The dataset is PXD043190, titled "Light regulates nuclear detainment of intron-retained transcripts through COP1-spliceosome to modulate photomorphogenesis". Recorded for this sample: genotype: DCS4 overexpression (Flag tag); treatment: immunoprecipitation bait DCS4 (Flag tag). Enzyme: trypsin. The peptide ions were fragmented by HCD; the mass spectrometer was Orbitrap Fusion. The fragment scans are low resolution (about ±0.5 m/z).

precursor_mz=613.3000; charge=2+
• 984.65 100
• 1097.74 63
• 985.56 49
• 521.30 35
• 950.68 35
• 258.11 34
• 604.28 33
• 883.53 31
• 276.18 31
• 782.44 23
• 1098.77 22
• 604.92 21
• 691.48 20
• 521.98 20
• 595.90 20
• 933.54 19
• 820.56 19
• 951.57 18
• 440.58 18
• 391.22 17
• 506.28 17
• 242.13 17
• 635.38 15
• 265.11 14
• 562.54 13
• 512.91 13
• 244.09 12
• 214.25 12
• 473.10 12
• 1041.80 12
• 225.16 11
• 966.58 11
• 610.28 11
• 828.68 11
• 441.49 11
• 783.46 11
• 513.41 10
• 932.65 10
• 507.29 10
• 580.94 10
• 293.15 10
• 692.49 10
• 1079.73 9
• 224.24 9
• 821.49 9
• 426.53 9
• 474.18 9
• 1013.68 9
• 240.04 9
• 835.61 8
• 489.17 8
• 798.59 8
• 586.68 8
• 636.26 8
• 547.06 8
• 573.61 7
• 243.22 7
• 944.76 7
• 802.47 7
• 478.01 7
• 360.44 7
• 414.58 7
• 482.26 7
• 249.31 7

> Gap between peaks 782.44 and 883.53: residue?
That is a gap of 101.09, so it matches threonine (T) (residue mass 101.05).

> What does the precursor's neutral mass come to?
Multiplying (m/z − 1.00728) by 2 gives a neutral mass of 1224.585 Da.

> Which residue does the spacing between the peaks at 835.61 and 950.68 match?
Difference 115.07, in line with aspartate (D) (residue mass 115.03).

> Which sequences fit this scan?
KLTTFEDDEK - 99%

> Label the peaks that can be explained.
214.25 [a2] | 224.24 [b2-18] | 225.16 [b2-17] | 242.13 [b2] | 276.18 [y2] | 391.22 [y3] | 426.53 [b4-18] | 506.28 [y4] | 573.61 [b5-18] | 604.28 [precursor-18(2+)] | 635.38 [y5] | 636.26 [y5 M+1] | 782.44 [y6] | 783.46 [y6 M+1] | 835.61 [b7] | 883.53 [y7] | 932.65 [b8-18] | 933.54 [b8-17] | 950.68 [b8] | 951.57 [b8 M+1] | 966.58 [y8-18] | 984.65 [y8] | 985.56 [y8 M+1] | 1079.73 [b9] | 1097.74 [y9] | 1098.77 [y9 M+1]

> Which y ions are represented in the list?
y2, y3, y4, y5, y6, y7, y8 and y9.

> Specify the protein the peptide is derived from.
V-type proton ATPase catalytic subunit A (VHA-A, O23654), residues 8 to 17.

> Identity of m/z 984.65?
mz=984.65; ion=y8; description=the last 8 residues (TTFEDDEK), charge 1+

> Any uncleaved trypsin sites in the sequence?
Yes; the enzyme missed 1, after K1.